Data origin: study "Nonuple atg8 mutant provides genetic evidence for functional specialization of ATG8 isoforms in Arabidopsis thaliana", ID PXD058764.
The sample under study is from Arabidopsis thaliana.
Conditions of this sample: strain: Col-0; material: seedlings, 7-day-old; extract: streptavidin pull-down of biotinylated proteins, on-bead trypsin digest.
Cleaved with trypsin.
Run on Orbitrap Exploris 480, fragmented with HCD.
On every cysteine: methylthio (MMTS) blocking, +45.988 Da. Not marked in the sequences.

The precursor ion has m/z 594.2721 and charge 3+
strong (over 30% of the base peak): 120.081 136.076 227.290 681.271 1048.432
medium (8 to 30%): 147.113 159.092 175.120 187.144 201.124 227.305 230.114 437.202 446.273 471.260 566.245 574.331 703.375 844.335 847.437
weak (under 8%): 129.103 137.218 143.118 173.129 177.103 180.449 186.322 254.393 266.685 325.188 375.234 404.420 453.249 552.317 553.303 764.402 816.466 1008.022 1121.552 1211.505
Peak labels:
175.12 → y1
437.20 → y3
566.25 → y4
681.27 → y5
844.34 → y6
1048.43 → y8
1211.51 → y9
471.26 → b4
325.19 → b3-H2O
453.25 → b4-H2O
552.32 → b5-H2O
553.30 → b5-NH3
230.11 → int. TQ
120.08 → immonium F
136.08 → immonium Y
Top candidate: QITQVYGFYDECLR (0.99)
Mods: only the fixed ones; Mass error: -0.9 ppm; Intensity explained: 60%; Cleavages seen: 8 of 13; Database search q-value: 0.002